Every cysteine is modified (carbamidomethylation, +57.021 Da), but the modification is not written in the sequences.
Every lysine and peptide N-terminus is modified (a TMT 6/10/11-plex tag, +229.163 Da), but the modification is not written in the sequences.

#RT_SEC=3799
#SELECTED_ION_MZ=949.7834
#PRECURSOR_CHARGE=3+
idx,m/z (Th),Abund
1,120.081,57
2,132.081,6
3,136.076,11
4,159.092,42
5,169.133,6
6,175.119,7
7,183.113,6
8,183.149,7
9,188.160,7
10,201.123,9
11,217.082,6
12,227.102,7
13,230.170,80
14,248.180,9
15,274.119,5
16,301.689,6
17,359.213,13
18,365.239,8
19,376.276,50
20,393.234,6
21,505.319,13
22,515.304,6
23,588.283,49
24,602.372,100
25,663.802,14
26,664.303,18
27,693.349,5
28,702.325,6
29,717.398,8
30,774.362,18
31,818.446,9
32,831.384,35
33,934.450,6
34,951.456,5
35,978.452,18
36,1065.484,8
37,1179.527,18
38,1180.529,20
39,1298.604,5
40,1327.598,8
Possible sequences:
1) ENDWGFSNFMAWSEVTDPEK [very strong, 99%]
PTMs: only the fixed ones
Bond coverage: 12 of 19
Source protein: Ubiquitin carboxyl-terminal hydrolase 7 (Usp7, Q4VSI4)
Order taken from the database: N2-D3, F9-V15
Annotated peaks:
* 120.08 = immonium F
* 159.09 = immonium W
* 183.11 = int(VT-H2O)
* 201.12 = int(VT)
* 217.08 = int(SE)
* 227.10 = int(PE)
* 230.17 = tag ion
* 274.12 = int(WS)
* 301.69 = y3²⁺
* 359.21 = b1
* 376.28 = y1
* 505.32 = y2
* 588.28 = b3
* 602.37 = y3
* 717.40 = y4
* 774.36 = b4
* 818.45 = y5
* 831.38 = b5
* 978.45 = b6
* 1065.48 = b7
* 1179.53 = b8
* 1180.53 = b8 13C

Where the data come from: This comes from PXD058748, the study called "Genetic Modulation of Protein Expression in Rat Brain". Source species: Rattus norvegicus. Experimental condition: material: whole brain. The peptides result from digestion with trypsin. Instrument = Orbitrap Fusion; fragmentation = HCD.